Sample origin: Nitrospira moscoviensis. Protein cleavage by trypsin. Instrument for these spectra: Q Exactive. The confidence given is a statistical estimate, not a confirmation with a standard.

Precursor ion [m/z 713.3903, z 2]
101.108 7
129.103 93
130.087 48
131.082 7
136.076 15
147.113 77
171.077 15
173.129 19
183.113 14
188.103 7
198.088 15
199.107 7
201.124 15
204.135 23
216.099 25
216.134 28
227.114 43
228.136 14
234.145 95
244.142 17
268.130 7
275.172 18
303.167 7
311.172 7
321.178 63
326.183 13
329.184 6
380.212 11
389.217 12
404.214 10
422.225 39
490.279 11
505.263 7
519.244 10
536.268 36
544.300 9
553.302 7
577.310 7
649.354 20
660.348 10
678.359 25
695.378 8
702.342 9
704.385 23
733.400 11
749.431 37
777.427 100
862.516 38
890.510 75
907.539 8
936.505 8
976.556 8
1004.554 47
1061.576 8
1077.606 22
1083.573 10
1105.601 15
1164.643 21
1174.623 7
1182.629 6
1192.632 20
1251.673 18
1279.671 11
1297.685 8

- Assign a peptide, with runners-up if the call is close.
  SRVFSTVINTSSK, probability 0.99

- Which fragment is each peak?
  immonium K at 101.108; y1-H2O+ at 129.103; y1-NH3+ at 130.087; y1+ at 147.113; int TV-CO at 173.129; int TV-H2O at 183.113; int NT-CO at 188.103; int NT-H2O at 198.088; int TV at 201.124; int NT at 216.099; y2-H2O+ at 216.134; b2-NH3+ at 227.114; int IN at 228.136; y2+ at 234.145; b2+ at 244.142; y3-H2O+ at 303.167; int INT-H2O at 311.172; y3+ at 321.178; b3-NH3+ at 326.183; int INT at 329.184; b7-H2O++ at 380.212; b7++ at 389.217; y4-H2O+ at 404.214; y4+ at 422.225; b4+ at 490.279; y5-NH3+ at 519.244; y5+ at 536.268; b10-H2O++ at 544.300; b10++ at 553.302; b5+ at 577.310; y6+ at 649.354; b6-H2O+ at 660.348; b6+ at 678.359; precursor-H2O++ at 704.385; a7+ at 749.431; b7+ at 777.427; a8+ at 862.516; b8+ at 890.510; y9+ at 936.505; a9+ at 976.556; b9+ at 1004.554; a10+ at 1077.606; y10+ at 1083.573; b10+ at 1105.601; a11+ at 1164.643; b11-H2O+ at 1174.623; y11+ at 1182.629; b11+ at 1192.632; a12+ at 1251.673; b12+ at 1279.671

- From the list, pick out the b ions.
  b2, b4, b5, b6, b7, b8, b9, b10, b11 and b12.

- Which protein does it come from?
  Lipoprotein (NITMOv2_0584, A0A0K2G7W4), residues 136 to 148.

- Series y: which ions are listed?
  y1, y2, y3, y4, y5, y6, y9, y10 and y11.

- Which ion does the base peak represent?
  The ion b7+ gives the peak at m/z 777.427; it corresponds to the first 7 residues (SRVFSTV), charge 1+.